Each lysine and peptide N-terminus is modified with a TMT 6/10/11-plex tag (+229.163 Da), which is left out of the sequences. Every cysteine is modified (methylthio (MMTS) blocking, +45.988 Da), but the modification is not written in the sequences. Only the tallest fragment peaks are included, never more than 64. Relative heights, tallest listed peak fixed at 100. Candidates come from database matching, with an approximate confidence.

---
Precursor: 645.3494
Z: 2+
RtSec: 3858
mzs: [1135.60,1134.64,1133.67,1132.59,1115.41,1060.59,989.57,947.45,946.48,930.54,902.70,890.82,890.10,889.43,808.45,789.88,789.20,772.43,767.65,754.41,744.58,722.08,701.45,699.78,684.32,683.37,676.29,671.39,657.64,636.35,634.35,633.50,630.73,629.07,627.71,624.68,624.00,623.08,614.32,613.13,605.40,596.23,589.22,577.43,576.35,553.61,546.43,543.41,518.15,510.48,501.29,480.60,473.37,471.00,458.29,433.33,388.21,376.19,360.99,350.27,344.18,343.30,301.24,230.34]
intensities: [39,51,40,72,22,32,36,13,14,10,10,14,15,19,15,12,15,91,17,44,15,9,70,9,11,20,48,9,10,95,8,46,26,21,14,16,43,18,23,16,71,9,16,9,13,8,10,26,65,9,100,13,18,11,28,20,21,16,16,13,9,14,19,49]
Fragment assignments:
- b3, 501.29
- p-H2O^2, 636.35
- b6, 772.43
- b5, 701.45
- y4, 518.15
- y6, 676.29
- b6-H2O, 754.41
- y9, 989.57
- b4, 614.32
- b9, 1115.41
- b2, 388.21
- b5-H2O, 683.37
- b1, 301.24
- a3, 473.37
- y5, 589.22
- y7, 789.20
- b5-H2O+i, 684.32
Best hit: ASLLSAPPCR
How sure: almost certain, 99%
PTMs: only the fixed ones
Molecular formula: C52[13C]4H97N14[15N]O15S2
Monoisotopic mass: 1288.6835 Da
Explained intensity: 42%
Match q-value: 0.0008
Protein: Myoferlin (MYOF, Q9NZM1)
Location: 1417-1426
Measured neutral mass: 1288.684 Da

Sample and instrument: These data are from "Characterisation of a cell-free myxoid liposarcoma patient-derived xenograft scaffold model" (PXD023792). The sample was prepared from Homo sapiens. The sample: material: decellularised tumour scaffold; clinical group: myxoid liposarcoma. The enzyme used for digestion was trypsin. MS/MS on Orbitrap Fusion, fragmentation by CID. Fragment tolerance: 0.5 m/z.